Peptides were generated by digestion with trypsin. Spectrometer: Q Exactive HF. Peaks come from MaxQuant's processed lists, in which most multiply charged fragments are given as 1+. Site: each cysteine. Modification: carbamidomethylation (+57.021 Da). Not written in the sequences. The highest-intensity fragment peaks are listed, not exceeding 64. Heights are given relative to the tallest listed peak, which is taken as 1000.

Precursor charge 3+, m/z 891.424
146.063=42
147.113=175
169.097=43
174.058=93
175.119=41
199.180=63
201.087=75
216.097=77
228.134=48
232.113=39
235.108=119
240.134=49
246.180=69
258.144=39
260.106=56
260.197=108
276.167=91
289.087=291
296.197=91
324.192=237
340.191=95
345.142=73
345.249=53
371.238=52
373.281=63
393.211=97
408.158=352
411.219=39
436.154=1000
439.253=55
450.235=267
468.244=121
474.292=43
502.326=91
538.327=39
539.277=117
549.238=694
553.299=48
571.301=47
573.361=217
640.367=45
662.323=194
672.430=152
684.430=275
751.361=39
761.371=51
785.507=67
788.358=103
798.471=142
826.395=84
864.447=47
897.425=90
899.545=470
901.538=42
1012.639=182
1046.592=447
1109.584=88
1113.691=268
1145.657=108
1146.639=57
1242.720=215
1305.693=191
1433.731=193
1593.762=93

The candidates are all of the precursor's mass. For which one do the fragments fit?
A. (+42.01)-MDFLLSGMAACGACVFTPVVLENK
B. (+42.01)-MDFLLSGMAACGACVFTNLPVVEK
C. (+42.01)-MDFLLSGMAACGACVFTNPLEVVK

C
Ion matches (b and y): 12 for A, 14 for B and 16 for C.

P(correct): 99%
Labelled peaks: 146.063 a1 | 147.113 y1 | 174.058 b1 | 216.097 int(TN) | 232.113 int(CV-CO) | 240.134 int(LSG-H2O) | 246.180 y2 | 258.144 int(LSG) | 260.106 int(CV) | 289.087 b2 | 345.249 y3 | 408.158 a3 | 436.154 b3 | 439.253 int(PLEV) | 474.292 y4 | 538.327 int(PLEVV) | 549.238 b4 | 662.323 b5 | 684.430 y6 | 788.358 b7-H2O | 798.471 y7 | 1046.592 y9 | 1145.657 y10 | 1305.693 y11 | 1433.731 y13 | 1593.762 y14